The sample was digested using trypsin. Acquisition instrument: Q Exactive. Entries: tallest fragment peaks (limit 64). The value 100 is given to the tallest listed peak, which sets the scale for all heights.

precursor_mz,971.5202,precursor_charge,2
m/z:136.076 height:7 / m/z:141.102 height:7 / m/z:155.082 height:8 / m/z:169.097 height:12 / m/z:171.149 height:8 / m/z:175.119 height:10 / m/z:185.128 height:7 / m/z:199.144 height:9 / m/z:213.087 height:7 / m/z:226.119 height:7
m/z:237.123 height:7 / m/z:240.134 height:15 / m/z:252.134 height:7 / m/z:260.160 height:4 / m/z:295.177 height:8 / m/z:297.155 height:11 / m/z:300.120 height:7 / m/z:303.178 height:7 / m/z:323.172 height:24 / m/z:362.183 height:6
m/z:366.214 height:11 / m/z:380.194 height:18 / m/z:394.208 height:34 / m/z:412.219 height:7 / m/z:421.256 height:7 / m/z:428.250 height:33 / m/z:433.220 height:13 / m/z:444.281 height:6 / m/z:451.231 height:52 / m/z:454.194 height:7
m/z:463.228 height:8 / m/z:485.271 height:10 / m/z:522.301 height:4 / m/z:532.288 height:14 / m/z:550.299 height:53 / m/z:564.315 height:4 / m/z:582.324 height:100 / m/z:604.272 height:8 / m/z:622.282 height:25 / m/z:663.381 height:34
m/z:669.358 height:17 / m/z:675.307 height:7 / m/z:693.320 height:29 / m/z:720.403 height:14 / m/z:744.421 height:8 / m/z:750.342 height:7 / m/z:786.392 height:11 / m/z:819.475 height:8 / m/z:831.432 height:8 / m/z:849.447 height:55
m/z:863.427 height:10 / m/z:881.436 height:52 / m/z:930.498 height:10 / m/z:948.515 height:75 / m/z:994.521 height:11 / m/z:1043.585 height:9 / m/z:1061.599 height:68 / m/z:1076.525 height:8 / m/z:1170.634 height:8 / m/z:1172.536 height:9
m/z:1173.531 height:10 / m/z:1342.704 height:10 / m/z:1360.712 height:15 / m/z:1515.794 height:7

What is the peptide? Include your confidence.
EIHAVLGEVLPDSPGPAAGL - 99%

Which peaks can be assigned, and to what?
141.10 (int(PA-CO)), 155.08 (int(PG)), 169.10 (int(PA)), 213.09 (int(PD)), 226.12 (int(GPA)), 240.13 (int(PAA)), 252.13 (int(PGP)), 260.16 (y(3)), 297.16 (int(GPAA)), 300.12 (int(PDS)), 323.17 (int(PGPA)), 362.18 (b(3)-H2O), 380.19 (b(3)), 394.21 (int(PGPAA)), 421.26 (int(IHAV)), 428.25 (y(5)), 433.22 (b(4)-H2O), 451.23 (b(4)), 454.19 (int(PDSPG)), 485.27 (y(6)), 522.30 (b(10)-H2O++), 532.29 (b(5)-H2O), 550.30 (b(5)), 582.32 (y(7)), 663.38 (b(6)), 669.36 (y(8)), 720.40 (b(7)), 831.43 (b(8)-H2O), 849.45 (b(8)), 863.43 (y(10)-H2O), 881.44 (y(10)), 930.50 (b(9)-H2O), 948.52 (b(9)), 994.52 (y(11)), 1043.59 (b(10)-H2O), 1061.60 (b(10)), 1342.70 (b(13)-H2O), 1360.71 (b(13))

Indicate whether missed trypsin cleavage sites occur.
None were missed.

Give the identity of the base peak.
Ion y(7) is the peak at m/z 582.324: the last 7 residues (PGPAAGL), charge 1+.

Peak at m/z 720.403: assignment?
Ion b(7) is the peak at m/z 720.403: the first 7 residues (EIHAVLG), charge 1+.